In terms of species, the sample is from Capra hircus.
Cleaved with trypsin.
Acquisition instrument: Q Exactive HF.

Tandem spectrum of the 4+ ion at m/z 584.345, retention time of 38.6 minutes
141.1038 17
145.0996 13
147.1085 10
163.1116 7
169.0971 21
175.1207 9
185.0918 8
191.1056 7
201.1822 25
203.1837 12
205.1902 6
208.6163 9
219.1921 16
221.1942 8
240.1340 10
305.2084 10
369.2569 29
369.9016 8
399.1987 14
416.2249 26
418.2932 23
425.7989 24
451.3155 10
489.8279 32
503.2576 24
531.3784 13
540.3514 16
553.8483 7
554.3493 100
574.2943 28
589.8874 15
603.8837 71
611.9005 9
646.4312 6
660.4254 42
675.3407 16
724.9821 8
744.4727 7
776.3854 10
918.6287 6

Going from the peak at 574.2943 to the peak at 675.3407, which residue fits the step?
Between the peaks lies a gap of 101.0464, matching threonine (T), for which the residue mass is 101.0477.

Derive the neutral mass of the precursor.
Take the m/z, subtract 1.00728, multiply what remains by 4, and you get 2333.351 Da.

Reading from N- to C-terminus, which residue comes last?
R, that is, arginine.

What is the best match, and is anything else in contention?
[iTRAQ8plex]-K[iTRAQ8plex]IQEVLPAATTASPGSR
Confidence: secure, 99%

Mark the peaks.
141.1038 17 n/a
145.0996 13 n/a
147.1085 10 n/a
163.1116 7 n/a
169.0971 21 internal PA
175.1207 9 y1
185.0918 8 internal SP
191.1056 7 n/a
201.1822 25 n/a
203.1837 12 n/a
205.1902 6 n/a
208.6163 9 y4++
219.1921 16 n/a
221.1942 8 n/a
240.1340 10 internal PAA
305.2084 10 n/a
369.2569 29 b1++
369.9016 8 n/a
399.1987 14 y4-NH3
416.2249 26 y4
418.2932 23 n/a
425.7989 24 b2++
451.3155 10 n/a
489.8279 32 b3++
503.2576 24 y5
531.3784 13 n/a
540.3514 16 n/a
553.8483 7 n/a
554.3493 100 b4++
574.2943 28 y6
589.8874 15 n/a
603.8837 71 b5++
611.9005 9 n/a
646.4312 6 n/a
660.4254 42 b6++
675.3407 16 y7
724.9821 8 n/a
744.4727 7 b8++
776.3854 10 y8
918.6287 6 n/a